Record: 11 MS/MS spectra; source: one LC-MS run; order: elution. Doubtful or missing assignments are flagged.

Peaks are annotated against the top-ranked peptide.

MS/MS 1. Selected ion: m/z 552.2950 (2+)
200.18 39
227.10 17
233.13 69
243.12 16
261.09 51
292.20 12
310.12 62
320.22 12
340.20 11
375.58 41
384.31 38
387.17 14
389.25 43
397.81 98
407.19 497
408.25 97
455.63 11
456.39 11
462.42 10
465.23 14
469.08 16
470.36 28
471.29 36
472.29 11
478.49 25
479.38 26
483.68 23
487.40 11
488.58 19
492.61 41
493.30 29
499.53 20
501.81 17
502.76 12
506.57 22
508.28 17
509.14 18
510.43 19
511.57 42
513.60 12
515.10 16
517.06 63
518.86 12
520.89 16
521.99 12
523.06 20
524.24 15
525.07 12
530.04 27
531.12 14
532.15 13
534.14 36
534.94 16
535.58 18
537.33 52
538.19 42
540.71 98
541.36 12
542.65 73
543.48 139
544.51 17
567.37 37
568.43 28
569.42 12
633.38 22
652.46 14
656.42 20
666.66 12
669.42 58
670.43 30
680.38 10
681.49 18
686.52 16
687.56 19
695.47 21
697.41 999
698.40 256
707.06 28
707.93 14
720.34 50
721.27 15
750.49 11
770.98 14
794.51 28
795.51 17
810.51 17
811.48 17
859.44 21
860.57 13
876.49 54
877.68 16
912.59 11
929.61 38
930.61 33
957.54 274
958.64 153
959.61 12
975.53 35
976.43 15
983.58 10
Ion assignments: 310.12 (y2 +YK); 407.19 (y3 +P); 633.38 (y5 +PE); 720.34 (y6 +S); 876.49 (y7 +R); 975.53 (y8 +V); 384.31 (b3 +[Carbamidomethyl]-AVR); 471.29 (b4 +S); 697.41 (b6 +PE); 794.51 (b7 +P); 397.81 (b7^2); 389.25 (y3-H2O); 859.44 (y7-NH3); 200.18 (a2); 669.42 (a6); 957.54 (b8 or y8-H2O); 543.48 (p-H2O^2); 408.25 (y3+i); 472.29 (b4+i); 698.40 (b6+i); 721.27 (y6+i); 795.51 (b7+i); 860.57 (y7-NH3+i); 877.68 (y7+i); 976.43 (y8+i)
Hits:
- [Carbamidomethyl]-AVRSPEPYK: 75%

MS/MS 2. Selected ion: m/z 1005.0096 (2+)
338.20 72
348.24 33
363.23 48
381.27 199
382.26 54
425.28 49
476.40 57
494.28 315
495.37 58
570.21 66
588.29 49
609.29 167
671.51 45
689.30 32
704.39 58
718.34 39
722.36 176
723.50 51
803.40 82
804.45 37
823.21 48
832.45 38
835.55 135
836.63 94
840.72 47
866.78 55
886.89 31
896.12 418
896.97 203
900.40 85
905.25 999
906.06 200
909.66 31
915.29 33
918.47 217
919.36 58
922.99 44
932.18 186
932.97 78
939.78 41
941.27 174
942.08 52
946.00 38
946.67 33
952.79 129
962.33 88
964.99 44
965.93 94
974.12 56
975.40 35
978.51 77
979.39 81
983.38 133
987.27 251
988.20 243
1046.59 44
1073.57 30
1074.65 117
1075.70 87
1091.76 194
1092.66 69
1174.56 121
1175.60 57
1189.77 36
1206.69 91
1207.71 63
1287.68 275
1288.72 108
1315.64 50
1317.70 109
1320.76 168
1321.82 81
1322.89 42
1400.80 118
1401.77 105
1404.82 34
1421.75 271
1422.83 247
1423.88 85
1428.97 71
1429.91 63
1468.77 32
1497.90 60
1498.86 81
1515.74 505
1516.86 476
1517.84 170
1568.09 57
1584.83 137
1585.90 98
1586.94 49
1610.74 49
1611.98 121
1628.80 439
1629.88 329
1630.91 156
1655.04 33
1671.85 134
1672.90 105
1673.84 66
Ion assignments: 381.27 (y3 +PHK); 494.28 (y4 +L); 609.29 (y5 +D); 722.36 (y6 +L); 835.55 (y7 +I); 1091.76 (y9 +QQ); 1206.69 (y10 +D); 1320.76 (y11 +N); 1421.75 (y12 +T); 1584.83 (y13 +Y); 1671.85 (y14 +S); 905.25 (y15^2 +H); 338.20 (b3 +TVH); 425.28 (b4 +S); 588.29 (b5 +Y); 689.30 (b6 +T); 803.40 (b7 +N); 918.47 (b8 +D); 1046.59 (b9 +Q); 1174.56 (b10 +Q); 1287.68 (b11 +I); 1400.80 (b12 +L); 1515.74 (b13 +D); 1628.80 (b14 +L); 932.18 (b16^2 +PH); 363.23 (y3-H2O); 476.40 (y4-H2O); 704.39 (y6-H2O); 1073.57 (y9-H2O); 1074.65 (y9-NH3); 1404.82 (y12-NH3); 896.12 (y15-H2O^2); 570.21 (b5-H2O); 900.40 (b8-H2O); 1610.74 (b14-H2O); 382.26 (y3+i); 495.37 (y4+i); 723.50 (y6+i); 804.45 (b7+i); 919.36 (b8+i); 1075.70 (y9-NH3+i); 1092.66 (y9+i); 1175.60 (b10+i); 1207.71 (y10+i); 1288.72 (b11+i); 1321.82 (y11+i); 1401.77 (b12+i); 1422.83 (y12+i); 1516.86 (b13+i); 1585.90 (y13+i); 1629.88 (b14+i); 1672.90 (y14+i)
Hits:
- TVHSYTNDQQILDLPHK: 99%
Backbone bonds with an ion: 14 of 16
Peptide ends: one end was not made by the enzyme
Order not fixed by the main ion series: T1-V2, P15-H16

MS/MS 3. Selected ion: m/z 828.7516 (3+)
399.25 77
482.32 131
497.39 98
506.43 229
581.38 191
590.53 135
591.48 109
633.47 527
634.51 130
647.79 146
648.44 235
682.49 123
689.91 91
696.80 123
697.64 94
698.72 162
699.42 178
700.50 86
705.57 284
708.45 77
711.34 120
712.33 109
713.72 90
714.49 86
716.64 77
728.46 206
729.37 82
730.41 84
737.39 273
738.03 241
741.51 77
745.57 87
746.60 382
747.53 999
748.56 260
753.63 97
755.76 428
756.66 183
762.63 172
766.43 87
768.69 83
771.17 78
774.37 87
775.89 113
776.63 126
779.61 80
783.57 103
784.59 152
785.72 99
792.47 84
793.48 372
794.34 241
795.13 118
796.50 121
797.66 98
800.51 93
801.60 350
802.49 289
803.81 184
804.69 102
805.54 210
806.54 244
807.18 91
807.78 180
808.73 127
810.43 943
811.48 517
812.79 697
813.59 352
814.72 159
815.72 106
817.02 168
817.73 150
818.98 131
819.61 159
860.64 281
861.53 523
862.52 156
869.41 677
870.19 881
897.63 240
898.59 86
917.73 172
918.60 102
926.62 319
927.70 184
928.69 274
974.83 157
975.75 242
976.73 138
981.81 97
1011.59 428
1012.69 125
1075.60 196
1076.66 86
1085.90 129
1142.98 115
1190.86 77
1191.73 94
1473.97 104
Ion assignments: 633.47 (y5); 746.60 (y6 +I); 861.53 (y7 +D); 1075.60 (y9 +TL); 1190.86 (y10 +D); 1473.97 (y13 +PAD); 737.39 (y13^2); 801.60 (y14^2 +Q); 1085.90 (y19^2); 796.50 (b7); 1011.59 (b9 +SQ); 506.43 (b9^2); 590.53 (b11^2 +PA); 647.79 (b12^2 +D); 705.57 (b13^2 +D); 755.76 (b14^2 +T); 812.79 (b15^2 +L); 870.19 (b16^2 +D); 926.62 (b17^2 +I); 771.17 (b21^3); 974.83 (y8 or b18^2); 634.51 (y5+i); 862.52 (y7+i); 1012.69 (b9+i); 1076.66 (y9+i)
Hits:
- NTVSRHTSQPADDTLDIPTFLR: 99%
Backbone bonds with an ion: 12 of 21
Peptide ends: one end was not made by the enzyme
Order not fixed by the main ion series: N1-V3, S4-T7, P10-A11, P18-L21

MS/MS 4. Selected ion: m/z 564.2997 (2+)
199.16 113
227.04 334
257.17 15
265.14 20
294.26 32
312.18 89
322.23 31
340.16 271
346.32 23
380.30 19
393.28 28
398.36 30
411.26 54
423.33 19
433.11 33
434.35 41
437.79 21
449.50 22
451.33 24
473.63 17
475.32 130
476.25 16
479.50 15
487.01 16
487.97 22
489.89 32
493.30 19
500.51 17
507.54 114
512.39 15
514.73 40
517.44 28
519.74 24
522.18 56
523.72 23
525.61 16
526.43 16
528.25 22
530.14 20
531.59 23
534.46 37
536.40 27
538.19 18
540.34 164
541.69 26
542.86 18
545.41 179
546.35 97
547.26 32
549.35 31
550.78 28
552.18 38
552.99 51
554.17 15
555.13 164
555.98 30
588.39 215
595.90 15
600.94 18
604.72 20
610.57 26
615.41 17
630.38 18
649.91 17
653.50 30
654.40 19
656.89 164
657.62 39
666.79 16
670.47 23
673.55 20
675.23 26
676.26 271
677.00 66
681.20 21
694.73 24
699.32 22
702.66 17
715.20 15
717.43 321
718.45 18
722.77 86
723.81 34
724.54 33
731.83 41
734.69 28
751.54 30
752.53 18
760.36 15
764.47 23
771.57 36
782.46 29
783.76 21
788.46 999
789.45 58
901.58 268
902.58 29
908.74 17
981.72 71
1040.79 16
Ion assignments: 346.32 (y3 +QAK); 475.32 (y4 +E); 588.39 (y5 +L); 717.43 (y6 +E); 788.46 (y7 +A); 901.58 (y8 +I); 451.33 (y8^2); 227.04 (b2 +[Delta:H(2)C(2)]-EA); 340.16 (b3 +I); 411.26 (b4 +A); 540.34 (b5 +E); 653.50 (b6 +L); 782.46 (b7 +E); 699.32 (y6-H2O); 322.23 (b3-H2O); 393.28 (b4-H2O); 764.47 (b7-H2O); 199.16 (a2); 312.18 (a3); 555.13 (p-H2O^2); 476.25 (y4+i); 718.45 (y6+i); 789.45 (y7+i); 902.58 (y8+i)
Hits:
- [Delta:H(2)C(2)]-EAIAELEQAK: 85%
Backbone bonds with an ion: 6 of 9
Order not fixed by the main ion series: E1-A2, Q8-K10

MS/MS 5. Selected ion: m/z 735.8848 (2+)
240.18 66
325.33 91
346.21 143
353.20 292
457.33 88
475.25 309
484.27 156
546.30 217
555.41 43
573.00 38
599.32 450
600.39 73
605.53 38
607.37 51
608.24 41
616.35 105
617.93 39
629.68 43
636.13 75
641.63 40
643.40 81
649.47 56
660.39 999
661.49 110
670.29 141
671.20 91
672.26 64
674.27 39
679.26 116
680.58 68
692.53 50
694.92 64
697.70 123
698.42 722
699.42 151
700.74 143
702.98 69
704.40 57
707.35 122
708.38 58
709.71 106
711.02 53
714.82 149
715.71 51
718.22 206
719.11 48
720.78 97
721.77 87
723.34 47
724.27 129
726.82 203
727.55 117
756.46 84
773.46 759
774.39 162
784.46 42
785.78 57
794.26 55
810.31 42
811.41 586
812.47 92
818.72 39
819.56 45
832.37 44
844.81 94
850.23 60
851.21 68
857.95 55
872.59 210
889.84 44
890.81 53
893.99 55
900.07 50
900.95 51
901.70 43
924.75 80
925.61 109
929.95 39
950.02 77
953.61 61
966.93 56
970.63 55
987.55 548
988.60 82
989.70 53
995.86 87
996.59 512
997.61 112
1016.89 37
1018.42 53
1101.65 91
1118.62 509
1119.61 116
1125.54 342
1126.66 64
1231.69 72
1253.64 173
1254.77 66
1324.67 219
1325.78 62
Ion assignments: no ion series assigned
Hits: none found

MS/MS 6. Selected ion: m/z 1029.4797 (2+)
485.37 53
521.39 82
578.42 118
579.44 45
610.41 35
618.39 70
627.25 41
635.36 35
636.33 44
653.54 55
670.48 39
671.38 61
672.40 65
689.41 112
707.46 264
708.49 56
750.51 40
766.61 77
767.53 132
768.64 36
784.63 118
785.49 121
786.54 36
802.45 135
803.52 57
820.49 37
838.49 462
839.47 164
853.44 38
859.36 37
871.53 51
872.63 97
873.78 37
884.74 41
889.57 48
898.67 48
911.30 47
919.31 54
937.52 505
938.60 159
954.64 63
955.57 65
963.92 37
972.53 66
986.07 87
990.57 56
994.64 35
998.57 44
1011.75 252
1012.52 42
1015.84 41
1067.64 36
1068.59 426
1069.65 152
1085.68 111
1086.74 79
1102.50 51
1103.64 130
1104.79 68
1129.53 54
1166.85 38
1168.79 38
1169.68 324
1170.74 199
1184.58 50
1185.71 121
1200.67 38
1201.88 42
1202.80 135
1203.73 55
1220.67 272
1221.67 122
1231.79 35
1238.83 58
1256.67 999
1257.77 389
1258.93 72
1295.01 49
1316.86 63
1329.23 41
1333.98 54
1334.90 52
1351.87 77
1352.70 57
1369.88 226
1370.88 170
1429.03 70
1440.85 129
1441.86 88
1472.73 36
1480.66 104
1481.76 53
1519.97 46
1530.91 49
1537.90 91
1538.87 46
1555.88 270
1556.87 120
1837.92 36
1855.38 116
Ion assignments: 521.39 (y4); 578.42 (y5 +G); 707.46 (y6 +E); 838.49 (y7 +M); 937.52 (y8 +V); 1068.59 (y9 +M); 1169.68 (y10 +T); 1256.67 (y11 +S); 1369.88 (y12 +L); 1440.85 (y13 +A); 1555.88 (y14 +D); 618.39 (b6); 689.41 (b7 +A); 802.45 (b8 +L); 889.57 (b9 +S); 990.57 (b10 +T); 1220.67 (b12 +MV); 1480.66 (b14 +ME); 820.49 (y7-H2O); 485.37 (b5-H2O); 671.38 (b7-H2O); 672.40 (b7-NH3); 784.63 (b8-H2O); 785.49 (b8-NH3); 871.53 (b9-H2O); 1103.64 (b11-H2O); 1202.80 (b12-H2O); 1537.90 (b15 or y14-H2O); 579.44 (y5+i); 708.49 (y6+i); 786.54 (b8-NH3+i); 803.52 (b8+i); 839.47 (y7+i); 938.60 (y8+i); 1069.65 (y9+i); 1104.79 (b11-H2O+i); 1170.74 (y10+i); 1221.67 (b12+i); 1257.77 (y11+i); 1370.88 (y12+i); 1441.86 (y13+i); 1481.76 (b14+i); 1556.87 (y14+i)
Hits:
- NSSTIDALSTMVMEGSM[Carbamidomethyl]VK: 60%
- NSSTIDALSTMVME[Carbamidomethyl]GSMVK: 10%

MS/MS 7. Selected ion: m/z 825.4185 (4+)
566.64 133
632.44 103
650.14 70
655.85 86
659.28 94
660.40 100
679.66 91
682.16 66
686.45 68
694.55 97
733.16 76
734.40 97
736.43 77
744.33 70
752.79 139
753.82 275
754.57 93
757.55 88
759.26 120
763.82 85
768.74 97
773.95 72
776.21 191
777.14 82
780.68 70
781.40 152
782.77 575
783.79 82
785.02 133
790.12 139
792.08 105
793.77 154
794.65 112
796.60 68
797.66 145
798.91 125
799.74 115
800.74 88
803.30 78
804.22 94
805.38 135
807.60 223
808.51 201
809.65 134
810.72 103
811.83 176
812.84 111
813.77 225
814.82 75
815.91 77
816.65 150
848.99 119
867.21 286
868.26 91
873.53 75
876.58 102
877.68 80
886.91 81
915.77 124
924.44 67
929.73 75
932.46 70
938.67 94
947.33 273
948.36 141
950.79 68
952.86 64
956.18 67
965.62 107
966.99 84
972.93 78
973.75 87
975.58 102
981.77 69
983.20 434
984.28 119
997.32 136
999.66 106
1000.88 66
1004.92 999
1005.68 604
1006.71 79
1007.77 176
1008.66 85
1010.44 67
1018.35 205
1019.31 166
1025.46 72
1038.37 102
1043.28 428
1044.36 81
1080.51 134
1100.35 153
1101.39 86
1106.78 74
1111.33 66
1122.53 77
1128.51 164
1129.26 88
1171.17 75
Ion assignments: 632.44 (y5); 983.20 (y17^2); 1004.92 (y27^3); 1171.17 (b22^2); 1025.46 (b10-H2O); 1043.28 (y28^3 or b10); 1100.35 (y19^2 or b11)
Hits:
- ATNPEQLFAAGYAAC[Carbamidomethyl]FDSALQ[Deamidated]LVARTERVK: 80%

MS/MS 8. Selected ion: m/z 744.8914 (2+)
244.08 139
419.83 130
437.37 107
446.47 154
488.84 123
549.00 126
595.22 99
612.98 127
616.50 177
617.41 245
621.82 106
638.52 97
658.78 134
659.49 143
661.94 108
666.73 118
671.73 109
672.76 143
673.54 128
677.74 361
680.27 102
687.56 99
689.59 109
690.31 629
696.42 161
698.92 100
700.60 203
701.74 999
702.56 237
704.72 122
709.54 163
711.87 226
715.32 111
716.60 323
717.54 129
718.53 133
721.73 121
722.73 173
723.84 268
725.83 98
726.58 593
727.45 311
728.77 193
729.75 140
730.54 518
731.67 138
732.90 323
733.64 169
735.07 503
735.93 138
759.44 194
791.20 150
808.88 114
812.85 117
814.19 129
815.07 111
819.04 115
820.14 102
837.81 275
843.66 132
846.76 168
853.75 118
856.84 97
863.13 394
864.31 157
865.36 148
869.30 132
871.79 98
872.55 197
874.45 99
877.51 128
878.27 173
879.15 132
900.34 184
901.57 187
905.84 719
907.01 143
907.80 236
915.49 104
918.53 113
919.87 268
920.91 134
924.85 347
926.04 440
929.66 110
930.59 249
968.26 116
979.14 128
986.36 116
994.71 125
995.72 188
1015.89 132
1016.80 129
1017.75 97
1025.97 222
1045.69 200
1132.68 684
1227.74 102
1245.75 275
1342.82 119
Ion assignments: 617.41 (y5); 730.54 (y6 +L); 843.66 (y7 +I); 930.59 (y8 +S); 1045.69 (y9 +D); 1132.68 (y10 +S); 1245.75 (y11 +I); 687.56 (y12^2 +Q); 244.08 (b2 +DQ); 759.44 (b7); 872.55 (b8 +L); 1342.82 (b12); 1227.74 (y11-H2O); 731.67 (y6+i)
Hits:
- DQISDSILDEILK: 90%
Backbone bonds with an ion: 9 of 12
Peptide ends: one end was not made by the enzyme
Order not fixed by the main ion series: D9-L12

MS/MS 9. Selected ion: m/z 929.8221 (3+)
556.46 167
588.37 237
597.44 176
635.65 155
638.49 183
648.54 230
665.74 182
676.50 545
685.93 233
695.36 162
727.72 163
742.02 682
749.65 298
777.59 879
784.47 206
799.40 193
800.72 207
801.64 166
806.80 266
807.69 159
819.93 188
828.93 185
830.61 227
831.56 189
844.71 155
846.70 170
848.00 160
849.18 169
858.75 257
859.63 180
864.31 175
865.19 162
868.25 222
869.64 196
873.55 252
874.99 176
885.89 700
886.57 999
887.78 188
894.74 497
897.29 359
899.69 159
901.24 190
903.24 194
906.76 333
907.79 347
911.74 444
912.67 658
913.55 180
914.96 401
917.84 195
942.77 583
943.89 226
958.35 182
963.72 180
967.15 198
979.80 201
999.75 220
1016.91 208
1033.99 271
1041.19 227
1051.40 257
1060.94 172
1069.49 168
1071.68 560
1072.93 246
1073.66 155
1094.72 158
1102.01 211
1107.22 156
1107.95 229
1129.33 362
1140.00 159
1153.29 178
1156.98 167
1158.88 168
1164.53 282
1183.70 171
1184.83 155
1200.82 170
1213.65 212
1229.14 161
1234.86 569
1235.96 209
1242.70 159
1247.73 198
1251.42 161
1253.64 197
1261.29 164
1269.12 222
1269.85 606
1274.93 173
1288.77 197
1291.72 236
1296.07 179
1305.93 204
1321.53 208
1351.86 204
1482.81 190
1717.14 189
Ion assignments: 942.77 (y9); 1071.68 (y10 +E); 1234.86 (y11 +Y); 1305.93 (y12 +A); 556.46 (b6); 1183.70 (b12); 1482.81 (b15 +SVI); 742.02 (b15^2); 777.59 (b16^2 +A); 1717.14 (b17 +Y); 1321.53 (b26^2); 1094.72 (b11-H2O); 676.50 (b14-H2O^2); 943.89 (y9+i); 1184.83 (b12+i); 1235.96 (y11+i)
Hits:
- [Carbamidomethyl]-GLAGLSEEQVAASVIAYEPIWAIGTGK: 20%
- GLAGLSEE[Carbamidomethyl]QVAASVIAYEPIWAIGTGK: 5%
- GLAGLSE[Carbamidomethyl]EQVAASVIAYEPIWAIGTGK: 5%

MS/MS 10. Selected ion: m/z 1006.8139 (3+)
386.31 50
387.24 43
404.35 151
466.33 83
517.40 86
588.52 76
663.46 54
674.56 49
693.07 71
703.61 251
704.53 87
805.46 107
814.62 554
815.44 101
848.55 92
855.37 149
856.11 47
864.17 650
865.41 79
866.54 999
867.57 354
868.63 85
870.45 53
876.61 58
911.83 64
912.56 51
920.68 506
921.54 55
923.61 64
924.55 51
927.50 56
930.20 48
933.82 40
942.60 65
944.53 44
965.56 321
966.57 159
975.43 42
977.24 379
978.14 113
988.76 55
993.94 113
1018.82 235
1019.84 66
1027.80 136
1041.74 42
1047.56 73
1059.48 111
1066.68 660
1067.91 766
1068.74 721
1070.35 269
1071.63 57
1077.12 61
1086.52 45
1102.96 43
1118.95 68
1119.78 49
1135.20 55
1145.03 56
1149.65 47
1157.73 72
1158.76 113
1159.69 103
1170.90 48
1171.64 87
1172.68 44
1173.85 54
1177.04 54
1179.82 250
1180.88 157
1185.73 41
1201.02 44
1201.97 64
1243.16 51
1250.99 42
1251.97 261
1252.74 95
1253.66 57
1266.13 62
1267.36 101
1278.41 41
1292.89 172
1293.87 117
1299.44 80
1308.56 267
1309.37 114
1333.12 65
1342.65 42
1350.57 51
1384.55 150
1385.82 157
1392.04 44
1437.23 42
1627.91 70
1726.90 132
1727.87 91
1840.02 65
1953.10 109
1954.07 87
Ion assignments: 404.35 (y3 +QEK); 517.40 (y4 +L); 588.52 (y5 +A); 703.61 (y6 +D); 866.54 (y7 +Y); 965.56 (y8 +V); 1066.68 (y9 +T); 1179.82 (y10 +I); 1292.89 (y11 +L); 1392.04 (y12 +V); 975.43 (y17^2); 1118.95 (y20^2 +SAE); 466.33 (b3 +[Carbamidomethyl]-FNF); 870.45 (b7); 1070.35 (b9 +AE); 1171.64 (b10 +T); 1384.55 (b12 +NV); 1627.91 (b14 +NE); 814.62 (b14^2); 1726.90 (b15 +V); 864.17 (b15^2); 1840.02 (b16 +L); 920.68 (b16^2); 1953.10 (b17 +I); 977.24 (b17^2); 1027.80 (b18^2 +T); 1077.12 (b19^2 +V); 1158.76 (b20^2 +Y); 1251.97 (b22^2 +DA); 1308.56 (b23^2 +L); 386.31 (y3-H2O); 848.55 (y7-H2O); 923.61 (b8-H2O); 805.46 (b14-H2O^2); 1018.82 (b18-H2O^2); 1149.65 (b20-H2O^2); 1299.44 (b23-H2O^2); 704.53 (y6+i); 966.57 (y8+i); 1172.68 (b10+i); 1180.88 (y10+i); 1293.87 (y11+i); 1727.87 (b15+i); 1954.07 (b17+i)
Hits:
- [Carbamidomethyl]-FNFSDDSAETNVNEVLITVYDALQEK: 30%
- FNFSD[Carbamidomethyl]DSAETNVNEVLITVYDALQEK: 10%
- FNFSDD[Carbamidomethyl]SAETNVNEVLITVYDALQEK: 10%
- FNFSDDSAE[Carbamidomethyl]TNVNEVLITVYDALQEK: 10%

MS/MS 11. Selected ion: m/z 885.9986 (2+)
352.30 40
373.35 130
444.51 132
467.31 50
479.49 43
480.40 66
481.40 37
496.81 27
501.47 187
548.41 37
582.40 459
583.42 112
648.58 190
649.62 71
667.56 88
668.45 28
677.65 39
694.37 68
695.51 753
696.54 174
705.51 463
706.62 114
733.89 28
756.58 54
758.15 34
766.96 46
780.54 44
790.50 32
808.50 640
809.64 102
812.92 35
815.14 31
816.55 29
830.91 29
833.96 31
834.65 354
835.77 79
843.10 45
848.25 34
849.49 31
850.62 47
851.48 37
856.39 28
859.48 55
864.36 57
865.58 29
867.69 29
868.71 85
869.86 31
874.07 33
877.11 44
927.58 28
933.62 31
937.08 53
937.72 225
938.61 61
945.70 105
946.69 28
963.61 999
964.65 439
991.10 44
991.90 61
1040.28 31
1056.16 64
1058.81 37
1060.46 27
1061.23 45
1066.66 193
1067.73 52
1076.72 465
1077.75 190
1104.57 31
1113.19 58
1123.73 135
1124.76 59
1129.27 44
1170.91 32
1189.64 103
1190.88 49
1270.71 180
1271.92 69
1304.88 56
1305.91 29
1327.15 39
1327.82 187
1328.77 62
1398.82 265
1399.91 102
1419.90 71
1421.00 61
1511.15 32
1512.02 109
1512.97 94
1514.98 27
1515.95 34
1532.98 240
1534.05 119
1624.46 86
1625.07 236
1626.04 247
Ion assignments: 373.35 (y3 +LIK); 444.51 (y4 +A); 501.47 (y5 +G); 648.58 (y6 +F); 705.51 (y7 +G); 834.65 (y8 +E); 963.61 (y9 +E); 1076.72 (y10 +I); 1304.88 (y12 +DL); 1419.90 (y13 +D); 1532.98 (y14 +L); 352.30 (b3 +[Delta:H(2)C(2)]-IVL); 467.31 (b4 +D); 582.40 (b5 +D); 695.51 (b6 +L); 808.50 (b7 +I); 937.72 (b8 +E); 1066.66 (b9 +E); 1123.73 (b10 +G); 1270.71 (b11 +F); 1327.82 (b12 +G); 1398.82 (b13 +A); 1512.02 (b14 +L); 1625.07 (b15 +I); 945.70 (y9-H2O); 1514.98 (y14-H2O); 1515.95 (y14-NH3); 677.65 (b6-H2O); 790.50 (b7-H2O); 667.56 (a6); 780.54 (a7); 877.11 (p-H2O^2); 583.42 (b5+i); 649.62 (y6+i); 696.54 (b6+i); 706.62 (y7+i); 809.64 (b7+i); 835.77 (y8+i); 938.61 (b8+i); 964.65 (y9+i); 1067.73 (b9+i); 1077.75 (y10+i); 1124.76 (b10+i); 1305.91 (y12+i); 1328.77 (b12+i); 1399.91 (b13+i); 1421.00 (y13+i); 1512.97 (b14+i); 1534.05 (y14+i); 1626.04 (b15+i)
Hits:
- [Delta:H(2)C(2)]-IVLDDLIEEGFGALIK: 90%
Backbone bonds with an ion: 14 of 15
Order not fixed by the main ion series: I1-V2

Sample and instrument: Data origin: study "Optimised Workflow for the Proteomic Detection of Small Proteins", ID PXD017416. This one is from Bacillus subtilis subsp. subtilis str. 168. The sample: strain: 168 trp+; material: cells (intracellular proteins); extract: Lys-C digest; method: LTQ Orbitrap Elite, CID. Peptides were fragmented with CID. Expect fragment mass errors of up to 0.5 m/z.